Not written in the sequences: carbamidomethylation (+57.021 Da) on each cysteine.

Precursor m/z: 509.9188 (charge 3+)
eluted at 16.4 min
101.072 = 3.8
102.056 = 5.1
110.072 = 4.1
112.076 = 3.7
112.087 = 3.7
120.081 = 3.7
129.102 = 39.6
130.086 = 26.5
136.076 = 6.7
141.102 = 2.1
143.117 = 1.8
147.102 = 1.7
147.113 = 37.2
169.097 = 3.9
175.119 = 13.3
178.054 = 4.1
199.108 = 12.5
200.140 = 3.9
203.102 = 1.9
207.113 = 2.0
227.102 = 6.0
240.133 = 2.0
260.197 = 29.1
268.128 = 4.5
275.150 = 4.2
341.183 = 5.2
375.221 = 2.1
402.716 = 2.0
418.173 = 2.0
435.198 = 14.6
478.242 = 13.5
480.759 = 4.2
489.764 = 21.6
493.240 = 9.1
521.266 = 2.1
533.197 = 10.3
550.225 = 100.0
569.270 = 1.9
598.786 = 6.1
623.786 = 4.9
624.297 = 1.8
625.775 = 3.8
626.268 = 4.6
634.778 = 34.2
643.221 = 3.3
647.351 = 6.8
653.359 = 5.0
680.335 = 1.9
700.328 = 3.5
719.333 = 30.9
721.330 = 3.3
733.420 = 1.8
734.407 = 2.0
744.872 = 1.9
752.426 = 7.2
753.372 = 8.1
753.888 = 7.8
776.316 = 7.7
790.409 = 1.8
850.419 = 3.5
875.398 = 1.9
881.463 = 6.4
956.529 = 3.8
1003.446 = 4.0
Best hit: RYDDPEVQKDIK with a sodium ion in place of a proton (+21.982 Da); the site is not settled (90%)
Species: Homo sapiens
Peak assignments:
550.225,b4+
129.102,y1-H2O+
147.113,y1+
634.778,b10++
719.333,internal PEVQKD[Cation:Na]
260.197,y2+
130.086,y1-NH3+
489.764,y8++
435.198,b3+
199.108,y3++
533.197,b4-NH3+
493.240,internal VQKD[Cation:Na]
776.316,b6+
752.426,y6+
136.076,Imm-Y
881.463,y7+
227.102,internal PE
102.056,Imm-E
653.359,y5+
626.268,b10-NH3++
480.759,y8-H2O++
1003.446,b8+
625.775,b10-H2O++
101.072,Imm-Q
112.087,Imm-R-NH3
418.173,b3-NH3+

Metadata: The sample analysed here came from Homo sapiens. Experimental condition: strain: HepG2; material: cells; genotype: FLAG-tagged Fam20C overexpression; extract: anti-FLAG immunoprecipitation, in-gel digest. The proteins were cleaved with trypsin. MS/MS on Q Exactive, fragmentation by HCD.